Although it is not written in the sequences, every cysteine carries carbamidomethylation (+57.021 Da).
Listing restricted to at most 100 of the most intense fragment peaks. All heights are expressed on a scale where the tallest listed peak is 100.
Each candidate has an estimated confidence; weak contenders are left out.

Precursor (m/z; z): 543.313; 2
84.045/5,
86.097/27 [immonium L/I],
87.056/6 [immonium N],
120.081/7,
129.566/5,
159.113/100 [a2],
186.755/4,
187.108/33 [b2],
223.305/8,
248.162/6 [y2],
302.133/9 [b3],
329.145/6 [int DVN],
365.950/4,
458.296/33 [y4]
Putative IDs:
#1 SVDVNIPLTK - 90%
Bond coverage: 4 of 9
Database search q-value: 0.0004
Source protein: Probable alpha/beta-glucosidase agdC (SMACR_08332, A0A8S8ZNX0)
Protein positions: 899-908
Protein's organism: Sordaria macrospora

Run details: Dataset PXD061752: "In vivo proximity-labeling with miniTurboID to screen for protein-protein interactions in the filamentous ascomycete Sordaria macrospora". Sample source (organism): Sordaria macrospora. The sample: material: mycelium, biotin affinity-enriched proteins; medium: Biomalt maize medium. The proteins were cleaved with trypsin. The peptides were measured on Q Exactive HF. Charge deconvolution was applied to those fragments whose charge was readable.